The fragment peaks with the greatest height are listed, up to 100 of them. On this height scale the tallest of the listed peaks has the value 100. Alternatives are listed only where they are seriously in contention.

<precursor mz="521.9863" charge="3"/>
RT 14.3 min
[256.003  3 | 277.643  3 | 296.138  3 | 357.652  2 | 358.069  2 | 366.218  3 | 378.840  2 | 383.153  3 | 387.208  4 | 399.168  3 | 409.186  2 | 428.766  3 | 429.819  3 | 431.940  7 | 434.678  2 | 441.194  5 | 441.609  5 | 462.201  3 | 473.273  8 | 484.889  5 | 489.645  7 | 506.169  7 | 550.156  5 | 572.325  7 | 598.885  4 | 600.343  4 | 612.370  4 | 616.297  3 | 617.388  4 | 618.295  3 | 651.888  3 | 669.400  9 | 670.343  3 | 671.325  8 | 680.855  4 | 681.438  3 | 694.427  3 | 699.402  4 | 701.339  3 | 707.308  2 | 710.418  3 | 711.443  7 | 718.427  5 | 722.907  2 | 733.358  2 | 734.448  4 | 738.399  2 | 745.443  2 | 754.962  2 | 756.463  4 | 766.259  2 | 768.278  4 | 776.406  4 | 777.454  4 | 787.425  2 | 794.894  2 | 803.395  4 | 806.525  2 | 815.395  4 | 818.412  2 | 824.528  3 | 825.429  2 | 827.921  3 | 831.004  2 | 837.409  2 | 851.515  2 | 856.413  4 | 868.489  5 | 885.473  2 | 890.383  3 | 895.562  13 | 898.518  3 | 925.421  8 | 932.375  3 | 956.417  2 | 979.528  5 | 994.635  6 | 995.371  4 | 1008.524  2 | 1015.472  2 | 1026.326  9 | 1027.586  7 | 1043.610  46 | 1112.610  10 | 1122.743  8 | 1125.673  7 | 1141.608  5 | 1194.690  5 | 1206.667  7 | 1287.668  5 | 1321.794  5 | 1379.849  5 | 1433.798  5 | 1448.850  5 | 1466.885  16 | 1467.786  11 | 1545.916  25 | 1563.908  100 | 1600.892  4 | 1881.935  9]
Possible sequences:
1) PSEKKVAIIRTPPK (prob. 0.99)
Modifications: none
Mass error: -8.8 ppm
Explained intensity: 11%
Bonds covered: 7 of 13
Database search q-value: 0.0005
Taxon: Rattus norvegicus
Precursor neutral mass: 1562.937 Da
Labelled peaks:
mz,ion
612.370,b11²⁺
617.388,y11-NH3²⁺
651.888,b12-H2O²⁺
681.438,y12-H2O²⁺
694.427,y6-NH3
711.443,y6
806.525,y7-H2O
824.528,y7
895.562,y8
994.635,y9
1379.849,y12
1466.885,y13

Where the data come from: The sample material stems from Rattus norvegicus. Released neuropeptides captured on C18 microbeads placed on striatal slices, eluted and analysed by nanoLC-nanoESI-TIMS-MS/MS on a Bruker timsTOF Pro 2. Conditions of this sample: material: striatal slice releasate; extract: C18 microbead capture. These are peptides measured without any protease digest. Spectrometer: timsTOF Pro 2.